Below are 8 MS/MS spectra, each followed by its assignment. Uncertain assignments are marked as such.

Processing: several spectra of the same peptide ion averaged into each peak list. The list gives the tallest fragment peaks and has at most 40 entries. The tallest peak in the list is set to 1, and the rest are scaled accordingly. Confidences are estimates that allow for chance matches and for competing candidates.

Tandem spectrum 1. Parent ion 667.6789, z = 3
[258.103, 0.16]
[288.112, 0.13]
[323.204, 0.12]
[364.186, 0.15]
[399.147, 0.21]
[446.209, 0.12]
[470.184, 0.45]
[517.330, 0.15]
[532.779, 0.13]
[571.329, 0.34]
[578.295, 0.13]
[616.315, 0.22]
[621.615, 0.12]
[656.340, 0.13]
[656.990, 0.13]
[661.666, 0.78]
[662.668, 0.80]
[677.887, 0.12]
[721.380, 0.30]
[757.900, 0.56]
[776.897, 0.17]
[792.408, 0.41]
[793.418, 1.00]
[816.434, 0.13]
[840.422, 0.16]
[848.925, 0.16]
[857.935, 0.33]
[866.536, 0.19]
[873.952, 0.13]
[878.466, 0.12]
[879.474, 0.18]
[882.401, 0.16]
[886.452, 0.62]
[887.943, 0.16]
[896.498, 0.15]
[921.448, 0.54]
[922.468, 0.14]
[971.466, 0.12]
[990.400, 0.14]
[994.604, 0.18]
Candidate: QTGEAC[Carbamidomethyl]NVFQHVLTLGVK (confidence 0.99)
Molecular formula: C87H141N25O27S
Explained peaks: [(517.330, "y5"), (866.536, "y8 +HVL"), (994.604, "y9 +Q"), (571.329, "y10 2+ +F"), (677.887, "y12 2+ +NV"), (757.900, "y13 2+ +C[Carbamidomethyl]"), (793.418, "y14 2+ +A"), (857.935, "y15 2+ +E"), (886.452, "y16 2+ +G"), (848.925, "y15-H2O 2+"), (399.147, "b4-NH3"), (470.184, "b5-NH3"), (661.666, "precursor-H2O 3+"), (258.103, "internal-GEA"), (288.112, "internal-TGE")]

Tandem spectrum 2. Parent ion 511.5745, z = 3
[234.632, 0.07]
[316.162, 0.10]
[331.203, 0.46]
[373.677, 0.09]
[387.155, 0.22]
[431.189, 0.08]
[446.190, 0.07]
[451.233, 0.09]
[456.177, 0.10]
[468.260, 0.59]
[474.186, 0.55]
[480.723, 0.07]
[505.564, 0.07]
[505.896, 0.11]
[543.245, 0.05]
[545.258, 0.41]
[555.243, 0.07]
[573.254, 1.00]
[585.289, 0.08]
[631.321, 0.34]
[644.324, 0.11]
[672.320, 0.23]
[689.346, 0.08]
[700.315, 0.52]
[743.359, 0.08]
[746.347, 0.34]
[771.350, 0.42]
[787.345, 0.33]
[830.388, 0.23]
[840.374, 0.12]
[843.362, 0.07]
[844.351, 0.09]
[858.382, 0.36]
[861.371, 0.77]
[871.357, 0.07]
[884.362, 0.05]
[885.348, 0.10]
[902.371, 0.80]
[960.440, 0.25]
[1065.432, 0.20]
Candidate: RDDSVVDDYHGVR (confidence 0.99)
Molecular formula: C63H97N21O24
Explained peaks: [(331.203, "y3 +GVR"), (468.260, "y4 +H"), (234.632, "y4 2+"), (631.321, "y5 +Y"), (316.162, "y5 2+"), (746.347, "y6 +D"), (373.677, "y6 2+"), (861.371, "y7 +D"), (431.189, "y7 2+"), (960.440, "y8 +V"), (480.723, "y8 2+"), (387.155, "b3 +RDD"), (474.186, "b4 +S"), (573.254, "b5 +V"), (672.320, "b6 +V"), (787.345, "b7 +D"), (902.371, "b8 +D"), (1065.432, "b9 +Y"), (451.233, "y4-NH3"), (843.362, "y7-H2O"), (844.351, "y7-NH3"), (456.177, "b4-H2O"), (555.243, "b5-H2O"), (884.362, "b8-H2O"), (885.348, "b8-NH3"), (446.190, "a4"), (545.258, "a5"), (644.324, "a6"), (505.564, "precursor-H2O 3+"), (505.896, "precursor-NH3 3+")]

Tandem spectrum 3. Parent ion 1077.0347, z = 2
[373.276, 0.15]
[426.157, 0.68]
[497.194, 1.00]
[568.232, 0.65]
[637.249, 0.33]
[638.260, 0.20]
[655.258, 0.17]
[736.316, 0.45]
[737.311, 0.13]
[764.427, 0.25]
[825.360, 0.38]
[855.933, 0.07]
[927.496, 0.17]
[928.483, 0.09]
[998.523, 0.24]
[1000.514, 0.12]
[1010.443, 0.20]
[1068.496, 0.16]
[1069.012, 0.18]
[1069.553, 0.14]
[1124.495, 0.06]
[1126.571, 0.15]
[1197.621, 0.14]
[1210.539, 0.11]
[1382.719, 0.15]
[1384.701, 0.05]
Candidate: QAGGEAASVANAQAYNNYLIK (confidence 0.90)
Molecular formula: C93H145N27O32
Explained peaks: [(373.276, "y3 +LIK"), (764.427, "y6 +NNY"), (927.496, "y7 +Y"), (998.523, "y8 +A"), (1126.571, "y9 +Q"), (1197.621, "y10 +A"), (1382.719, "y12 +AN"), (855.933, "y16 2+"), (426.157, "b5-NH3"), (497.194, "b6-NH3"), (568.232, "b7-NH3"), (655.258, "b8-NH3"), (825.360, "b10-NH3"), (1010.443, "b12-NH3"), (1068.496, "precursor-NH3 2+"), (1069.012, "precursor-NH3 2+ isotope")]

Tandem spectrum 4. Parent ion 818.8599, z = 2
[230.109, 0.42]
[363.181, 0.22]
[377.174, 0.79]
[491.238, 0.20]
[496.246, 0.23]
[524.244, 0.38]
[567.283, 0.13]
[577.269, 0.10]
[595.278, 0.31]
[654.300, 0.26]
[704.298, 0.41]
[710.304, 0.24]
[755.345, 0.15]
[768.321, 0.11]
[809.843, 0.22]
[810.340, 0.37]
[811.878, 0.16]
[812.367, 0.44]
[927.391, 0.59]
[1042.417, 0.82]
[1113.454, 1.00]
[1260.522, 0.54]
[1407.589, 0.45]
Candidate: TQFFADN[Deamidated]GTYQTDK (confidence 0.99)
Molecular formula: C72H101N17O27
Explained peaks: [(363.181, "y3 +TDK"), (491.238, "y4 +Q"), (654.300, "y5 +Y"), (755.345, "y6 +T"), (812.367, "y7 +G"), (927.391, "y8 +N[Deamidated]"), (1042.417, "y9 +D"), (1113.454, "y10 +A"), (1260.522, "y11 +F"), (1407.589, "y12 +F"), (704.298, "y12 2+"), (768.321, "y13 2+ +Q"), (230.109, "b2 +TQ"), (377.174, "b3 +F"), (524.244, "b4 +F"), (595.278, "b5 +A"), (710.304, "b6 +D"), (577.269, "b5-H2O"), (496.246, "a4"), (567.283, "a5"), (809.843, "precursor-H2O 2+"), (810.340, "precursor-NH3 2+")]

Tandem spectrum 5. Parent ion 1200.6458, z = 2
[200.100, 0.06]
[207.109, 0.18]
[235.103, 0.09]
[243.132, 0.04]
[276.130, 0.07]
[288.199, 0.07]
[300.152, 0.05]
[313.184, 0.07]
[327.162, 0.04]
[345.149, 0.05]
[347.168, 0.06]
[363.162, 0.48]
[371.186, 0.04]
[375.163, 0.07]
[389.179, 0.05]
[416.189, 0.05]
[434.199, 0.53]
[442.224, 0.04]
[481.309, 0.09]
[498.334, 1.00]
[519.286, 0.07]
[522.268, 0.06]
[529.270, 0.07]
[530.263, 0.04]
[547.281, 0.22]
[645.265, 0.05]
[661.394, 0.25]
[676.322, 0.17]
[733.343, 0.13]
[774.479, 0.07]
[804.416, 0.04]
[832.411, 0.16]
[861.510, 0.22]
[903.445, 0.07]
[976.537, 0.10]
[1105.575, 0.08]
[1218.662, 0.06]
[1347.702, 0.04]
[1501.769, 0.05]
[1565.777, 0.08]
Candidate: SGLSPQTLLDVLDLGAIANPMFK (confidence 0.60)
Explained peaks: [(522.268, "y4"), (442.224, "b5"), (327.162, "b4-H2O")]

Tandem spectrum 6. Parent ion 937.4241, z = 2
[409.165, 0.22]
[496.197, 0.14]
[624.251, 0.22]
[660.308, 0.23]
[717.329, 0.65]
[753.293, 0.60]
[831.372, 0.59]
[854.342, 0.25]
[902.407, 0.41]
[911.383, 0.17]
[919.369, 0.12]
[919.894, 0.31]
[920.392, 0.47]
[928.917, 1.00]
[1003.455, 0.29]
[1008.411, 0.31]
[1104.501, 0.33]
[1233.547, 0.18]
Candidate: QPAESQETTANGPSEAEK (confidence 0.90)
Molecular formula: C75H120N22O34
Explained peaks: [(660.308, "y6"), (717.329, "y7 +G"), (831.372, "y8 +N"), (902.407, "y9 +A"), (1003.455, "y10 +T"), (1104.501, "y11 +T"), (1233.547, "y12 +E"), (409.165, "b4-NH3"), (496.197, "b5-NH3"), (624.251, "b6-NH3"), (753.293, "b7-NH3"), (854.342, "b8-NH3")]

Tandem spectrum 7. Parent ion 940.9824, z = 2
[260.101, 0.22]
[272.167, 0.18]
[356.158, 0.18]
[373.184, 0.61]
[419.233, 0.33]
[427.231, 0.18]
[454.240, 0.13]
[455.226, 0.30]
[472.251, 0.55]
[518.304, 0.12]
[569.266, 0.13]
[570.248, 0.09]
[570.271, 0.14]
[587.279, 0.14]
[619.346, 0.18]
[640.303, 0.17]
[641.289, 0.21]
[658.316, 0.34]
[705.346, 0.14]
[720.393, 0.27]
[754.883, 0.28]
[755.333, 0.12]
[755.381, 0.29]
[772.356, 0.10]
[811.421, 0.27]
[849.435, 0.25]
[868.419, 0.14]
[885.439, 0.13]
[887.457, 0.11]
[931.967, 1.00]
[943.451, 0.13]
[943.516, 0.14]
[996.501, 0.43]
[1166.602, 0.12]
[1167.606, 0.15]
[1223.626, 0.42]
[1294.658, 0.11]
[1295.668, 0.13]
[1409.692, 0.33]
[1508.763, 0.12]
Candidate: QMLVN[Deamidated]AGGIFETTVFPR (confidence 0.99)
Molecular formula: C85H133N21O25S
Explained peaks: [(272.167, "y2 +PR"), (419.233, "y3 +F"), (518.304, "y4 +V"), (619.346, "y5 +T"), (720.393, "y6 +T"), (849.435, "y7 +E"), (996.501, "y8 +F"), (1166.602, "y10 +GI"), (1223.626, "y11 +G"), (1294.658, "y12 +A"), (1409.692, "y13 +N[Deamidated]"), (705.346, "y13 2+"), (1508.763, "y14 +V"), (754.883, "y14 2+"), (811.421, "y15 2+ +L"), (260.101, "b2 +QM"), (373.184, "b3 +L"), (472.251, "b4 +V"), (587.279, "b5 +N[Deamidated]"), (658.316, "b6 +A"), (772.356, "b8 +GG"), (885.439, "b9 +I"), (356.158, "b3-NH3"), (454.240, "b4-H2O"), (455.226, "b4-NH3"), (569.266, "b5-H2O"), (570.248, "b5-NH3"), (640.303, "b6-H2O"), (641.289, "b6-NH3"), (755.333, "b8-NH3"), (868.419, "b9-NH3"), (931.967, "precursor-H2O 2+"), (755.381, "y14 2+ isotope"), (1167.606, "y10 isotope"), (1295.668, "y12 isotope")]

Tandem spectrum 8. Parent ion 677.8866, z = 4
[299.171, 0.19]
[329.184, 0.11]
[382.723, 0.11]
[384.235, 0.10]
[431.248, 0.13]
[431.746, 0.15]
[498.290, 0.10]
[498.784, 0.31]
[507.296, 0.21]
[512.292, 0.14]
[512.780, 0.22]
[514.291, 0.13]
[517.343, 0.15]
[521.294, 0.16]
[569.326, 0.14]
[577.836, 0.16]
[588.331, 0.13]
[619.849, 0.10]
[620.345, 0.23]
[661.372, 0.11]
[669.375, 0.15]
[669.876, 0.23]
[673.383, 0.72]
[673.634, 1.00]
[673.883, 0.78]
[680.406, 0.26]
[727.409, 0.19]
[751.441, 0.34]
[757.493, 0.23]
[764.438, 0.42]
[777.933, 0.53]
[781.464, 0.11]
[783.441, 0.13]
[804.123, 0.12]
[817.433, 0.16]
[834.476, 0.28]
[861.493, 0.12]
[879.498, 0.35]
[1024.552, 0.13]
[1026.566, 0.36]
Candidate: QGLVLRNPYITTLNVFQAYTLKR (confidence 0.99)
Molecular formula: C125H202N34O33
Explained peaks: [(517.343, "y4"), (680.406, "y5 +Y"), (751.441, "y6 +A"), (879.498, "y7 +Q"), (1026.566, "y8 +F"), (620.345, "y10 2+ +NV"), (727.409, "y12 2+ +TL"), (777.933, "y13 2+ +T"), (834.476, "y14 2+ +I"), (804.123, "y20 3+"), (299.171, "b3 +QGL"), (781.464, "b7"), (521.294, "b9 2+ +PY"), (577.836, "b10 2+ +I"), (431.746, "y7-NH3 2+"), (764.438, "b7-NH3"), (382.723, "b7-NH3 2+"), (861.493, "b8-NH3"), (431.248, "b8-NH3 2+"), (1024.552, "b9-NH3"), (512.292, "b9-H2O 2+"), (512.780, "b9-NH3 2+"), (569.326, "b10-NH3 2+"), (619.849, "b11-NH3 2+"), (669.876, "b12-H2O 2+"), (783.441, "b14-H2O 2+"), (673.383, "precursor-H2O 4+"), (673.634, "precursor-NH3 4+"), (329.184, "internal-TLN"), (384.235, "internal-LRN"), (673.883, "precursor-NH3 4+ isotope")]

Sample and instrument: The sample under study is from Zea mays. Ions fragmented via CID.